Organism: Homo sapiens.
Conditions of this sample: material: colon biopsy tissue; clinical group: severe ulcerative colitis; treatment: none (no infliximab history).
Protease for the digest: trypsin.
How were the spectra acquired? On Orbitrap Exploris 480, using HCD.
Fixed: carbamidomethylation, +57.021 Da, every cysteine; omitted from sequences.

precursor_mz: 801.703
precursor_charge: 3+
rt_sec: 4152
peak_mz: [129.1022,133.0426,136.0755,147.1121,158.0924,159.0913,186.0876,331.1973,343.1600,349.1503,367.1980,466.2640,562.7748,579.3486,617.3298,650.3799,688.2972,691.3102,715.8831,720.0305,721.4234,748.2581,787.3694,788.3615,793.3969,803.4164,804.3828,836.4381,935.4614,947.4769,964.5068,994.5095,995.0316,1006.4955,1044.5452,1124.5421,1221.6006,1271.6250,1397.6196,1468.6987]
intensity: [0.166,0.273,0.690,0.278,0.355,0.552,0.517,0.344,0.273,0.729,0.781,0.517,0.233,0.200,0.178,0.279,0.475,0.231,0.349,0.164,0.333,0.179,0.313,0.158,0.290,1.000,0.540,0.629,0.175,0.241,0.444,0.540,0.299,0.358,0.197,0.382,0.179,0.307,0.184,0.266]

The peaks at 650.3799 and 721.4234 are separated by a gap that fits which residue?
The spacing comes out at 71.0435. That corresponds to alanine (A), residue mass 71.0371.

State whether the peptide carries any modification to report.
Modifications to report: none.

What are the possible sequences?
NAYIDNLMADGTCQDAAIVGYK [0.99]

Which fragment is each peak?
y1 +K: 147.1121
y3 +GY: 367.1980
y4 +V: 466.2640
y5 +I: 579.3486
y6 +A: 650.3799
y7 +A: 721.4234
y8 +D: 836.4381
y9 +Q: 964.5068
y10 +C: 1124.5421
y10^2+: 562.7748
y13 +DGT: 1397.6196
y14 +A: 1468.6987
b2 +NA: 186.0876
b3 +Y: 349.1503
b6 +IDN: 691.3102
b7 +L: 804.3828
y1-H2O: 129.1022
y9-NH3: 947.4769
b7-NH3: 787.3694
a2: 158.0924
internal IDN: 343.1600
imm. C(cam): 133.0426
imm. Y: 136.0755

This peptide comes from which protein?
Profilin-1 (PFN1, P07737), residues 5 to 26.

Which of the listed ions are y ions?
y1, y3, y4, y5, y6, y7, y8, y9, y10, y13 and y14.

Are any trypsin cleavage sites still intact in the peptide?
No, none.

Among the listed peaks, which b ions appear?
b2, b3, b6 and b7.